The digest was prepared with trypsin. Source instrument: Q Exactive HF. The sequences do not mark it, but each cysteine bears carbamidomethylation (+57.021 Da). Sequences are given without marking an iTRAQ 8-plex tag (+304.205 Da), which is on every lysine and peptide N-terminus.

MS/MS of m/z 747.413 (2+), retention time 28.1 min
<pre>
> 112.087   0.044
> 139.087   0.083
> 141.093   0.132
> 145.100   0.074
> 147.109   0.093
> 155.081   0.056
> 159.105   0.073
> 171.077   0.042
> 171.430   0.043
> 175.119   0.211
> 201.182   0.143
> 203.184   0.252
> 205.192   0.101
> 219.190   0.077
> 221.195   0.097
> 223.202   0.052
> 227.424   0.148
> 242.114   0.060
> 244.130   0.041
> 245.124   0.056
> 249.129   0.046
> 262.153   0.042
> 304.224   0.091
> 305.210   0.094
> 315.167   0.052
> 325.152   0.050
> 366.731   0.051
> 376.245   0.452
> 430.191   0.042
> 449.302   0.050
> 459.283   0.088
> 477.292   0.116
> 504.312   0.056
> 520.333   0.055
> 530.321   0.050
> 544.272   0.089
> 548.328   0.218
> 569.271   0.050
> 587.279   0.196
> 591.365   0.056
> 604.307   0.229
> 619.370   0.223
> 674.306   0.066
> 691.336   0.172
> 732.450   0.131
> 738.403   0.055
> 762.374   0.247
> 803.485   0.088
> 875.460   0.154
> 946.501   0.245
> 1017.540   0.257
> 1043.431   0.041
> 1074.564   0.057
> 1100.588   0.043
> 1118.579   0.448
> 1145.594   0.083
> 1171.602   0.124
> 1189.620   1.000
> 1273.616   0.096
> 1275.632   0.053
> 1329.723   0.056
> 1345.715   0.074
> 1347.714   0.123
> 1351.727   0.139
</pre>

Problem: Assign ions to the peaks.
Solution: 175.119 is y1 +R, 262.153 is y2 +S, 604.307 is y6, 691.336 is y7 +S, 762.374 is y8 +A, 875.460 is y9 +L, 946.501 is y10 +A, 1017.540 is y11 +A, 1118.579 is y12 +T, 376.245 is b1 +A, 477.292 is b2 +T, 548.328 is b3 +A, 619.370 is b4 +A, 732.450 is b5 +L, 803.485 is b6 +A, 245.124 is y2-NH3, 587.279 is y6-NH3, 674.306 is y7-NH3, 1100.588 is y12-H2O, 459.283 is b2-H2O, 530.321 is b3-H2O, 449.302 is a2, 520.333 is a3, 738.403 is prec-H2O++, 155.081 is internal PG, 242.114 is internal SPG, 244.130 is internal TAA, 430.191 is internal PGSTS, 112.087 is imm(R-NH3), 305.210 is intact tag

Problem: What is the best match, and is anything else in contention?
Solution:
  ATAALASPGSTSR 99%

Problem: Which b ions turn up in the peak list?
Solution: b1, b2, b3, b4, b5 and b6.